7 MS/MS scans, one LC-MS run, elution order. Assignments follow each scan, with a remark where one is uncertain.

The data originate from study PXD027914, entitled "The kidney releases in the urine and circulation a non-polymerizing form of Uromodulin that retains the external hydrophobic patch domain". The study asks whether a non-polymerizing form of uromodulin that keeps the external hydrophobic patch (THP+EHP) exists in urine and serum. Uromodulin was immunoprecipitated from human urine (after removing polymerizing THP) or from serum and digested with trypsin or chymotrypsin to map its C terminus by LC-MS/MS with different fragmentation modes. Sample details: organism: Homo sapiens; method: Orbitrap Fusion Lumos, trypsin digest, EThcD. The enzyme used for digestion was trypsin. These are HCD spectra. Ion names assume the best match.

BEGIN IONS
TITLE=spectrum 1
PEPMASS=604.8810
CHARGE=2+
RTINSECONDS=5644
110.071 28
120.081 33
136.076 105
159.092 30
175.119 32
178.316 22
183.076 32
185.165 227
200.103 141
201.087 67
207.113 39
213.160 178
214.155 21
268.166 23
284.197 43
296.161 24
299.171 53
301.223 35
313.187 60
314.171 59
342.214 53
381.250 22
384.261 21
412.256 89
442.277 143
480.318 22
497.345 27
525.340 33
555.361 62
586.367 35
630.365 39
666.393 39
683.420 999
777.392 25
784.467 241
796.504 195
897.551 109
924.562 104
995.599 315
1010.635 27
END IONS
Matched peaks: 175.12 y1 | 185.17 a2 | 200.10 internal AQ | 213.16 b2 | 268.17 internal LPG | 284.20 b3 | 299.17 internal VAQ | 313.19 internal AQL | 342.21 y6++ | 381.25 internal LPGL | 384.26 a4 | 412.26 b4 | 497.35 a5 | 525.34 b5 | 586.37 y5 | 666.39 y6-NH3 | 683.42 y6 | 796.50 y7 | 924.56 y8 | 995.60 y9
Call: LVAQLPGLLQR as its M+1 isotope (confidence 99%)
Molecular formula: C55H98N16O14 | Calculated monoisotopic mass: 1206.7448 Da

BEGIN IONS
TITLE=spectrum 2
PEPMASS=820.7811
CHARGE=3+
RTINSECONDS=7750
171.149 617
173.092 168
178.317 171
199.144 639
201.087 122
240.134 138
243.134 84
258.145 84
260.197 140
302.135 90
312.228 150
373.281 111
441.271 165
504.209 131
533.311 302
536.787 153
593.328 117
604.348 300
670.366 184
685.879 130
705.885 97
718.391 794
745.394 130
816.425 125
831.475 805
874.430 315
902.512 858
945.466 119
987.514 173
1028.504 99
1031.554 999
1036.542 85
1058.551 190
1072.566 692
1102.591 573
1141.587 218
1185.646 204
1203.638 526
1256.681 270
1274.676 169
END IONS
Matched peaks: 171.15 a2 | 173.09 internal AT | 199.14 b2 | 201.09 internal AE | 240.13 internal EK-H2O | 243.13 internal IE | 258.15 internal EK | 260.20 y2 | 302.14 internal TAE | 312.23 b3 | 373.28 y3 | 441.27 b4 | 504.21 internal PFGSD | 533.31 y4 | 536.79 b10++ | 593.33 b11++ | 604.35 y5 | 670.37 b13-H2O++ | 705.89 b14-H2O++ | 718.39 y6 | 831.48 y7 | 902.51 y8 | 1031.55 y9 | 1072.57 b10 | 1102.59 y10 | 1185.65 b11 | 1203.64 y11 | 1256.68 b12 | 1274.68 y12
Call: VVIEKPFGSDLATAEALNAC[+57.0215]LLK as its M+1 isotope (confidence 99%)
Molecular formula: C110H183N27O34S | Calculated monoisotopic mass: 2458.3141 Da

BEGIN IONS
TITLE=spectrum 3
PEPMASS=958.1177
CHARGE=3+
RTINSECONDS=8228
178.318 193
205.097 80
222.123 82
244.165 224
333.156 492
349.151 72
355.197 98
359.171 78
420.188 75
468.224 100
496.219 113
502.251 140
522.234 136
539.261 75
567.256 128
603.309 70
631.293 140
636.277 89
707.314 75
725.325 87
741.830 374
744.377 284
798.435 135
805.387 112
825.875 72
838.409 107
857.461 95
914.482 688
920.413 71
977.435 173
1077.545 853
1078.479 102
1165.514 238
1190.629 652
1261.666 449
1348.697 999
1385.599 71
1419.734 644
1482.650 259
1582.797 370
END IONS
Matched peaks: 603.31 y5 | 707.31 b7 | 741.83 y14++ | 805.39 y7 | 825.88 y16++ | 920.41 y8 | 977.44 y9 | 1078.48 y10 | 1165.51 y11 | 1385.60 y13 | 1482.65 y14
Call: YNGVAAMEILGTPAPGYSTGDAMAEVER as its M+2 isotope (confidence 85%); else something else (confidence 15%)
Molecular formula: C123H192N32O43S2 | Calculated monoisotopic mass: 2869.3262 Da

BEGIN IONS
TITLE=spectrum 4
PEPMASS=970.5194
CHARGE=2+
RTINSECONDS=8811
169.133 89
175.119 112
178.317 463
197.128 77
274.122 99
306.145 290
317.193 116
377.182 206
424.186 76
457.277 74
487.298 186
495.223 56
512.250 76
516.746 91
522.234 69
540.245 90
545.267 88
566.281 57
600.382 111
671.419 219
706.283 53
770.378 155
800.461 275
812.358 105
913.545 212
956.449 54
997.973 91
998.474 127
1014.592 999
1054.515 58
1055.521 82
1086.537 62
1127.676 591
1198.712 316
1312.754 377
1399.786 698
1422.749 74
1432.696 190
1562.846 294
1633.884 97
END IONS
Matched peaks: 175.12 y1 | 306.15 b3 | 317.19 y3 | 377.18 b4 | 457.28 y9++ | 487.30 y5 | 512.25 a5 | 522.23 b5-H2O | 540.25 b5 | 600.38 y6 | 671.42 y7 | 800.46 y8 | 812.36 b8 | 913.55 y9 | 1014.59 y10 | 1127.68 y11 | 1198.71 y12 | 1312.75 y13 | 1399.79 y14 | 1562.85 y15 | 1633.88 y16
Call: TGFAYSNAITLEALGLAAR as its M+1 isotope (confidence 99%)
Molecular formula: C87H139N23O27 | Calculated monoisotopic mass: 1938.0211 Da

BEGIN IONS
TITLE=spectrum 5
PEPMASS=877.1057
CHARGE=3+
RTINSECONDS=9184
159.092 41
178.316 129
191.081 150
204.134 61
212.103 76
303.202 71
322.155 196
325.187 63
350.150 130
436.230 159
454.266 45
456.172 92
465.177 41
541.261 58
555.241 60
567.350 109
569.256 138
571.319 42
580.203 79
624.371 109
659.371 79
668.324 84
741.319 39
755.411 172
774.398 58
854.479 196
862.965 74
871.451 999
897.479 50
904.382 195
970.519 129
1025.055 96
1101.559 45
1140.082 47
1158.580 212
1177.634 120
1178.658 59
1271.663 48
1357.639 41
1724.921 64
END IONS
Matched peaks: 159.09 imm. W | 204.13 y2 | 212.10 internal PN | 303.20 y3 | 322.16 a2 | 325.19 internal PNI | 350.15 b2 | 436.23 y8++ | 454.27 internal IPKD | 456.17 internal PDEN | 465.18 b3 | 567.35 internal PKDLL | 569.26 internal PDENI | 580.20 b4 | 624.37 internal PKDLLG | 659.37 y6 | 668.32 internal PDENIV | 774.40 y7 | 862.97 y16++ | 871.45 y8 | 904.38 b7 | 970.52 y9 | 1025.06 y19++ | 1101.56 y10 | 1140.08 y21++ | 1158.58 y11 | 1271.66 y12 | 1357.64 b11 | 1724.92 y16
Call: YWDDPNIPKDLLGMVPDENIVGK as its M+1 isotope (confidence 99%)
Molecular formula: C119H182N28O37S | Calculated monoisotopic mass: 2627.2941 Da

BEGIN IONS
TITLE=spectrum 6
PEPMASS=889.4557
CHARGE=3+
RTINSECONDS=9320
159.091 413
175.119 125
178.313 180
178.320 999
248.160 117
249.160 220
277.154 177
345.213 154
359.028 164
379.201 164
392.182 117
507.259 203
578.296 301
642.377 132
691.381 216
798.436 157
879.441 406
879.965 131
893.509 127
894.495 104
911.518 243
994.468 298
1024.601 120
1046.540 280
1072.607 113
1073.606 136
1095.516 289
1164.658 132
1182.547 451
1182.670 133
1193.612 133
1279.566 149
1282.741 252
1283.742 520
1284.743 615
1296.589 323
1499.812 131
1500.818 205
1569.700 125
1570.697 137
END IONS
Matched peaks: 159.09 imm. W | 248.16 y2 | 379.20 y3 | 507.26 y4 | 578.30 y5 | 691.38 y6 | 798.44 b7 | 879.44 y8 | 893.51 b8-H2O | 894.50 b8-NH3 | 911.52 b8 | 994.47 y9 | 1024.60 b9 | 1095.52 y10 | 1164.66 b11-H2O | 1182.55 y11 | 1182.67 b11 | 1279.57 y12-NH3 | 1296.59 y12 | 1569.70 y14 | 1570.70 y14 isotope
Call: QKVLAEEILASWNSTDGMLAQMTK as its M+2 isotope (confidence 99%)
Molecular formula: C115H190N30O38S2 | Calculated monoisotopic mass: 2663.3299 Da

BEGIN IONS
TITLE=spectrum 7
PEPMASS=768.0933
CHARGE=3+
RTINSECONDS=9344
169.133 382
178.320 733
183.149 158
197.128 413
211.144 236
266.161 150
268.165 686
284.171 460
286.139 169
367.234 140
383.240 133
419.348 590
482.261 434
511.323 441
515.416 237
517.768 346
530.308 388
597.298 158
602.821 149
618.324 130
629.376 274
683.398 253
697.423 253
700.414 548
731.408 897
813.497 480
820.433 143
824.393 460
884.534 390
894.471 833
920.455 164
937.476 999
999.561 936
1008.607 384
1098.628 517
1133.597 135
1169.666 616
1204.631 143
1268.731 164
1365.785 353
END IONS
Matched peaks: 169.13 internal PV-CO | 183.15 internal IP-CO | 197.13 internal PV | 211.14 internal IP | 266.16 y2-H2O | 268.17 internal PVA | 284.17 y2 | 286.14 internal AVD | 367.23 internal PVAV | 383.24 y3 | 482.26 internal PVAVD | 517.77 b9++ | 530.31 y4 | 602.82 b11++ | 629.38 y5 | 683.40 y13++ | 700.41 y6 | 813.50 y7 | 824.39 b7 | 884.53 y8 | 920.46 b8-NH3 | 937.48 b8 | 999.56 y9 | 1098.63 y10 | 1133.60 b10 | 1169.67 y11 | 1204.63 b11 | 1268.73 y12 | 1365.79 y13
Call: [+43.0058]-YGYKPTAIPVAVDALAVFVHK (confidence 70%); else something else (confidence 30%)